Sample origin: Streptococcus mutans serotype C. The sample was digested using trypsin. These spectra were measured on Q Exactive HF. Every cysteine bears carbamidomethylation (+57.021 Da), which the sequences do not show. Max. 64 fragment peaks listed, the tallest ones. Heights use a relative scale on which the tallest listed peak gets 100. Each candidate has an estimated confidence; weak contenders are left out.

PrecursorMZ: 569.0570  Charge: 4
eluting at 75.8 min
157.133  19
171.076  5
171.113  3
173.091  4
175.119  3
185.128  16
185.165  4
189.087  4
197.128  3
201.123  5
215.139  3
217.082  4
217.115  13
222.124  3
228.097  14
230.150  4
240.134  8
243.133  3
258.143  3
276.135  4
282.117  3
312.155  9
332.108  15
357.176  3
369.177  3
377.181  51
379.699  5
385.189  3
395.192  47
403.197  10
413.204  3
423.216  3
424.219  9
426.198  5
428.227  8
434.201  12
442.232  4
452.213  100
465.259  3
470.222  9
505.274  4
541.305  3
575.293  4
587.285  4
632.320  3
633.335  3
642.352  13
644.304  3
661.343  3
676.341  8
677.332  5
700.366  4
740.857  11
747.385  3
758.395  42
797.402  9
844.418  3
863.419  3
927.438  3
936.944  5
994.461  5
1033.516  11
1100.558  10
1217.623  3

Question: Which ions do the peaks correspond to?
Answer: y1 at 175.119; b2-H2O at 222.124; b2 at 240.134; y6^2+ at 379.699; b3-H2O at 385.189; b3 at 403.197; b5 at 587.285; y5-NH3 at 644.304; y5 at 661.343; b18^3+ at 700.366; y6 at 758.395; b7 at 844.418; y8 at 1033.516; y10 at 1217.623

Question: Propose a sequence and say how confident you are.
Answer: (pyro)-QKYPSKEIVAIFQPHTFTR (confidence 99%)

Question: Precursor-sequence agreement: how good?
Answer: Referenced to the computed m/z of 569.0574, the error is -0.7 ppm.

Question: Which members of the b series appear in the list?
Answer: b2, b3, b5, b7 and b18.